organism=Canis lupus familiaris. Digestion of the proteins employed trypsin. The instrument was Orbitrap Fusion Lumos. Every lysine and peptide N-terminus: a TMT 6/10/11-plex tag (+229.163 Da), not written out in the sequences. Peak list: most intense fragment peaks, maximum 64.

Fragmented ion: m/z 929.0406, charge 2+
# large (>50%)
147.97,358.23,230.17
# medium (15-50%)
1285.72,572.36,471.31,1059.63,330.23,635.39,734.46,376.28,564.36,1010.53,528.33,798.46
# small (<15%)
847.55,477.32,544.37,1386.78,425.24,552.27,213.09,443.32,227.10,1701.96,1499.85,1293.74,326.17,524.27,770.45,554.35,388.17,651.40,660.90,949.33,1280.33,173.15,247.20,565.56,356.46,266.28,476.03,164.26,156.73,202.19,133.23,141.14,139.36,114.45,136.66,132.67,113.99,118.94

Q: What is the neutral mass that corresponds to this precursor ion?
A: 1856.067 Da = 2 × (m/z − 1.00728).

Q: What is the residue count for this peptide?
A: Residues: 13.

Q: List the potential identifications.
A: QLTPEPDIVASTK, confident, 99%

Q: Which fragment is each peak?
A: 358.23 b1 | 230.17 intact tag | 1285.72 y10 | 572.36 b3 | 471.31 b2 | 1059.63 y8 | 330.23 a1 | 635.39 y4 | 734.46 y5 | 376.28 y1 | 564.36 y3 | 1010.53 b7 | 798.46 b5 | 847.55 y6 | 477.32 y2 | 544.37 a3 | 1386.78 y11 | 425.24 internal PDIV | 552.27 internal PEPDI | 213.09 internal PD | 443.32 a2 | 227.10 internal PE | 1499.85 y12 | 1293.74 b10 | 326.17 internal PDI | 554.35 b3-H2O | 651.40 b4-H2O